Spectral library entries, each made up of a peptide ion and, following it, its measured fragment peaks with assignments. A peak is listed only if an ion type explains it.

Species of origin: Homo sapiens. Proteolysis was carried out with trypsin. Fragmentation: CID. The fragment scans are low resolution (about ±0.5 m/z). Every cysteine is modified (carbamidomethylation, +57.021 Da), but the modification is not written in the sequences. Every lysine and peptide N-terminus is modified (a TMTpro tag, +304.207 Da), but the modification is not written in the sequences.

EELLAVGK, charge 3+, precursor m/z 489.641
304.32 / 88 <y3 2+>
339.85 / 38 <y4 2+>
395.46 / 111 <b4 2+>
430.87 / 397 <b5 2+>
451.46 / 136 <y1>
452.40 / 13 <y1 13C>
480.50 / 987 <b6 2+>
508.58 / 1000 <y2>
509.48 / 120 <y2 13C>
607.57 / 95 <y3>
608.59 / 13 <y3 13C>
676.56 / 30 <b3>
678.65 / 17 <y4>
789.72 / 52 <b4>
860.71 / 179 <b5>
861.69 / 34 <b5 13C>
Probability correct: 0.99

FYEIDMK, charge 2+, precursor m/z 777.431
451.48 / 1000 <y1>
582.48 / 580 <y2>
697.49 / 218 <y3>
744.62 / 460 <b3>
939.65 / 260 <y5>
972.64 / 350 <b5>
1103.79 / 425 <b6>
Probability correct: 0.98

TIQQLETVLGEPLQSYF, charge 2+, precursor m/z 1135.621
754.50 / 1000 <y6>
755.51 / 607 <y6 13C>
775.50 / 105 <b4>
883.64 / 75 <y7>
884.63 / 51 <y7 13C>
888.70 / 94 <b5>
889.60 / 56 <b5 13C>
940.59 / 437 <y8>
941.57 / 328 <y8 13C>
1017.74 / 96 <b6>
1036.69 / 79 <y9-NH3>
1053.71 / 790 <y9>
1118.82 / 80 <b7>
1152.73 / 89 <y10>
1199.88 / 148 <b8-H2O>
1217.90 / 798 <b8>
1253.78 / 94 <y11>
1254.83 / 93 <y11 13C>
1331.01 / 696 <b9>
1517.10 / 893 <b11>
Probability correct: 0.99